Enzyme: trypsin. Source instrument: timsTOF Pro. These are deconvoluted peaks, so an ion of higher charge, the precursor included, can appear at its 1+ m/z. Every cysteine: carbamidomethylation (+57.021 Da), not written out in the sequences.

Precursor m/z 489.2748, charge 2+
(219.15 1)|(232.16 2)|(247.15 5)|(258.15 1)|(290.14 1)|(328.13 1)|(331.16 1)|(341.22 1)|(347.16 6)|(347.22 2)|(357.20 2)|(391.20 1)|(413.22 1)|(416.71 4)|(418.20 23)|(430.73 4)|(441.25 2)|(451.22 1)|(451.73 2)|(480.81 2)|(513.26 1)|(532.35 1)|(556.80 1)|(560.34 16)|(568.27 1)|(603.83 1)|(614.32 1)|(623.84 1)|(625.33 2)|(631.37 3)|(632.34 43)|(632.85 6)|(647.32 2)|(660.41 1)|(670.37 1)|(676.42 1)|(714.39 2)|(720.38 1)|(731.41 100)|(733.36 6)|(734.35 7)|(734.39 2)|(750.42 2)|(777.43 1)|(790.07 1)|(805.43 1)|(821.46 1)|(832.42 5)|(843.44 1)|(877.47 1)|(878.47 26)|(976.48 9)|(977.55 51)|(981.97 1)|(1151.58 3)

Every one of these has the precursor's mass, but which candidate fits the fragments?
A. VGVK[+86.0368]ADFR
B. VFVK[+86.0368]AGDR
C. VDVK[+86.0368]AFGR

Answer: B, VFVK[+86.0368]AGDR.

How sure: 0.90
Peak identities: a2 at 219.15, b2 at 247.15, y2 at 290.14, y3 at 347.16, y6-H2O²⁺ at 357.20, y4 at 418.20, y7-H2O²⁺ at 430.73, a4 at 532.35, b4 at 560.34, y5-H2O at 614.32, b5 at 631.37, y5 at 632.34, y6-NH3 at 714.39, y6 at 731.41, y7 at 878.47, precursor at 977.55